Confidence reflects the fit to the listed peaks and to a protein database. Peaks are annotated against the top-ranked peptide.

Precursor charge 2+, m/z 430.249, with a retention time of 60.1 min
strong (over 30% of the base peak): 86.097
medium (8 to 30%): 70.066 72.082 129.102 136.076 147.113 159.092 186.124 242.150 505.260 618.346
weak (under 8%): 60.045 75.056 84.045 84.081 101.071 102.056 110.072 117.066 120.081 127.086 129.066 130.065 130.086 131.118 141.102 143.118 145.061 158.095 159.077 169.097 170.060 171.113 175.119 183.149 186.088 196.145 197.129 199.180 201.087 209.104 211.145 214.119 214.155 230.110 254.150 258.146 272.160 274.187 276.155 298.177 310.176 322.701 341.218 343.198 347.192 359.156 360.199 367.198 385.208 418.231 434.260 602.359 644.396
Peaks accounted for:
Imm-L/I	86.097
y5	505.260
y1	147.113
y6	618.346
b3	242.150
y1-H2O	129.102
b2	129.066
int GL-CO	143.118
Imm-K-NH3	84.081
y2	276.155
y4	418.231
y3	347.192
Imm-S	60.045
y1-NH3	130.086
y2-H2O	258.146
a2	101.071
int SA	159.077
int GL	171.113
int SAAE	359.156
Imm-E-H2O	84.045
int LSA-H2O	254.150
int LSAA	343.198
Imm-E	102.056
int AE	201.087
a3	214.155
int LSA	272.160
Best match: AGLLSAAEK
Match confidence: 0.99
Other possibilities: none close
Formula: C37H66N10O13; Calculated mass: 858.4811 Da; Intensity explained: 58%; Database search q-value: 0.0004; Precursor neutral mass: 858.483 Da; Stretches of unproven order: A1-G2

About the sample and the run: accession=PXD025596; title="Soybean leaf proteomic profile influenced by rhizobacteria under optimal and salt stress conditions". Species sampled: Glycine max. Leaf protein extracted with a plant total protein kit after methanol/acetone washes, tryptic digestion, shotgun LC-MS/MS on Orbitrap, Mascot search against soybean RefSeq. Recorded for this sample: material: leaf; setting: growth chamber, vermiculite; time: 28 days after planting. Protease used: trypsin. The data come from Q Exactive HF.